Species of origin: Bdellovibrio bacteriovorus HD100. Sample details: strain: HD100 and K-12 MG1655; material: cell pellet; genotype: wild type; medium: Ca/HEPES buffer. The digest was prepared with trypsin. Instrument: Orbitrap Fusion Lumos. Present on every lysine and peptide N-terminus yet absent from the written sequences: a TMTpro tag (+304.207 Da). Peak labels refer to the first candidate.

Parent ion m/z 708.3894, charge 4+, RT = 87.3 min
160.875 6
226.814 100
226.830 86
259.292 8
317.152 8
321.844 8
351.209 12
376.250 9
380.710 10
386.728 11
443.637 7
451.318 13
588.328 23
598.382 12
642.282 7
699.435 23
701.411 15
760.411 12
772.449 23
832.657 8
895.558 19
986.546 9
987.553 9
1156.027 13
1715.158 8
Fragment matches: 451.32 [y1 +K], 598.38 [y2 +F], 699.44 [y3 +T], 895.56 [y5 +PV], 376.25 [b1 +A], 588.33 [b3 +PD], 701.41 [b4 +L], 772.45 [b5 +A], 986.55 [b7 +VD], 987.55 [b7 isotope]
Candidate: APDLAVDIAEGDTVYTPVTFK (0.90)
Modified residues: only the fixed ones
Chemical formula: C117[13C]14H206N24[15N]4O40
Theoretical neutral mass: 2829.5297 Da
Error: -0.4 ppm
Explained intensity: 34%
Bond coverage: 9 of 20
Organism: Bdellovibrio bacteriovorus
Measured neutral mass: 2829.528 Da